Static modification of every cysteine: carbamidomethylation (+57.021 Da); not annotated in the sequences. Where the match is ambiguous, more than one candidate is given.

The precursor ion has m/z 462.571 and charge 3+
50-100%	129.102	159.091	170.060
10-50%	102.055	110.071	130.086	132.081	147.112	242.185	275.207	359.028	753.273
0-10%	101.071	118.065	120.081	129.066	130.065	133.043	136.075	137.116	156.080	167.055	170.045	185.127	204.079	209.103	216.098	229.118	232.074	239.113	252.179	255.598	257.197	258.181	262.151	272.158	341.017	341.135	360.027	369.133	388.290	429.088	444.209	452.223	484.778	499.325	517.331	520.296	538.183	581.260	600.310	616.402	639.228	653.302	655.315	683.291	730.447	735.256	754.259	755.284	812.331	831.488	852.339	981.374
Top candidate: WCAHTNVELKK 0.99
Mods: only the fixed ones
Calculated mass: 1384.6922 Da
Intensity explained: 59%
Backbone bonds with an ion: 10 of 10
Protein's organism: Homo sapiens
Observed mass: 1384.691 Da
Residues whose order the peaks leave open: none
Ions assigned: imm E = 102.055, imm H = 110.071, y1-H2O = 129.102, y1-NH3 = 130.086, imm C(cam) = 133.043, y1 = 147.112, imm W = 159.091, y2-H2O = 257.197, y2-NH3 = 258.181, y2 = 275.207, internal CAH = 369.133, y3 = 388.290, internal TNVE = 444.209, internal HTNV = 452.223, y8++ = 484.778, y4-H2O = 499.325, y4 = 517.331, y9++ = 520.296, y10++ = 600.310, y5 = 616.402, y6 = 730.447, b6-NH3 = 753.273, y7 = 831.488, b7-NH3 = 852.339, b8-NH3 = 981.374

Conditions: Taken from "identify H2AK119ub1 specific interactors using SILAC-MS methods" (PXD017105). Species sampled: Homo sapiens. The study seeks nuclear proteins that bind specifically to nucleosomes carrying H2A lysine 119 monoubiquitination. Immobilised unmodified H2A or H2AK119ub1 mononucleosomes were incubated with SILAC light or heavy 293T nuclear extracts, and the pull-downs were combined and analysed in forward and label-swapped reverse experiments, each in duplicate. Sample details: strain: HEK293T; material: nuclear extract pull-down; extract: mononucleosome pull-down, in-gel digest; bait: H2AK119ub1 mononucleosome and unmodified H2A mononucleosome mixed. The peptides result from digestion with trypsin. Recorded with HCD fragmentation (instrument: Q Exactive).